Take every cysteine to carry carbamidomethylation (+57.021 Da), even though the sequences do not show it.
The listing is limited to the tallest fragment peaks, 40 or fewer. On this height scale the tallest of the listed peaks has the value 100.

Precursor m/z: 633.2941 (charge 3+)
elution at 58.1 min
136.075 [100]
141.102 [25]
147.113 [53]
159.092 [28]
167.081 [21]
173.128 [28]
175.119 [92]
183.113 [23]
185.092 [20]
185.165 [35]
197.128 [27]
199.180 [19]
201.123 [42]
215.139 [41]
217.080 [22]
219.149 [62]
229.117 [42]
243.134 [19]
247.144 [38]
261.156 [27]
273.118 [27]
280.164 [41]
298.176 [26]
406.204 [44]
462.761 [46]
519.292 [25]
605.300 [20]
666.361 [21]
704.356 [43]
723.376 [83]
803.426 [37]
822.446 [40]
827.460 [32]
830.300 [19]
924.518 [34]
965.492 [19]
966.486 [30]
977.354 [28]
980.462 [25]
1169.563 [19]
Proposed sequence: M[Oxidation]AEEHSEFVVGFISGSR [confident]
Precursor mass error: -3.8 ppm
Intensity explained: 25%
Backbone bonds with an ion: 8 of 16
Protein match: Uridine 5'-monophosphate synthase (UMPS, P11172)
Taxon: Homo sapiens
Observed mass: 1896.860 Da
Interpreted peaks:
| m/z | ion |
|---|---|
| 175.119 | y1 |
| 723.376 | y7 |
| 406.204 | y4 |
| 822.446 | y8 |
| 977.354 | b8 |
| 519.292 | y5 |
| 666.361 | y6 |
| 830.300 | b7 |

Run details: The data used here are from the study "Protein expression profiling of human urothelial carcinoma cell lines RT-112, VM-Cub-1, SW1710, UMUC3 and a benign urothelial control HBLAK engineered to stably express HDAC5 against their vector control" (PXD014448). This one is from Homo sapiens. Proteins were digested with trypsin. Spectra were recorded on Q Exactive using HCD fragmentation.